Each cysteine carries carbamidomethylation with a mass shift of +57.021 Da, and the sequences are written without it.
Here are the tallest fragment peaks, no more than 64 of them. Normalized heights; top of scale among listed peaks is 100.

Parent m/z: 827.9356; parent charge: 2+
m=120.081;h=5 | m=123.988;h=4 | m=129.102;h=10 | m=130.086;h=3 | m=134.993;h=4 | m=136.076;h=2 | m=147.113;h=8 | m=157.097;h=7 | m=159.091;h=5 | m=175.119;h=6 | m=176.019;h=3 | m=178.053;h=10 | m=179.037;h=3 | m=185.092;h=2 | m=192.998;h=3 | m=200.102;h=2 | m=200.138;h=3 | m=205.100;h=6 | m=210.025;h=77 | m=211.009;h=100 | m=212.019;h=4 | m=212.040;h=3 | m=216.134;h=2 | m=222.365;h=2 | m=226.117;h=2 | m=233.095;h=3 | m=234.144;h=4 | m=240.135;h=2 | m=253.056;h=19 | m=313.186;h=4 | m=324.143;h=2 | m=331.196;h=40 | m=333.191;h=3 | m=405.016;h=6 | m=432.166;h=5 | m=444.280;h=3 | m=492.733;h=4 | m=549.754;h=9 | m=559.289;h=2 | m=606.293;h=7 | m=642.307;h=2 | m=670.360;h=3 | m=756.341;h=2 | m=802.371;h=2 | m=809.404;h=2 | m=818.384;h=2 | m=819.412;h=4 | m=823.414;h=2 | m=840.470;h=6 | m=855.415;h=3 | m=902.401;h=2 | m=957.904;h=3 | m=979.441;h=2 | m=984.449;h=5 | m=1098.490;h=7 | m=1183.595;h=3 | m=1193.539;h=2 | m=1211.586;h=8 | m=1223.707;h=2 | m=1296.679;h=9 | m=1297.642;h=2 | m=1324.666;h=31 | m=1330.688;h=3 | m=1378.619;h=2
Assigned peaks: y1-H2O = 129.102; y1-NH3 = 130.086; y1 = 147.113; y2-H2O = 216.134; y2 = 234.144; y3-H2O = 313.186; y3 = 331.196; b3 = 432.166; y4 = 444.280; b8++ = 492.733; b9++ = 549.754; b10++ = 606.293; b5 = 642.307; b6 = 756.341; p-NH3++ = 819.412; b7 = 855.415; b8 = 984.449; b9 = 1098.490; a10 = 1183.595; b10 = 1211.586; y11 = 1223.707; a11 = 1296.679; b11 = 1324.666
Proposed sequence: CRDPINVENLLPSK 0.99
Modified residues: only the fixed ones
Calculated mass: 1653.8508 Da
Precursor mass error: +3.5 ppm
Explained intensity: 35%
Bond coverage: 10 of 13
Protein match: Transcription factor E2F6 (E2f6, O54917)

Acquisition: The sample under study is from Mus musculus. Conditions of this sample: strain: E14TG2a embryonic stem cells; material: nuclear extract; genotype: 3xHA-E2F6 expressing; treatment: anti-HA immunoprecipitation. The measurements were made on Q Exactive Plus.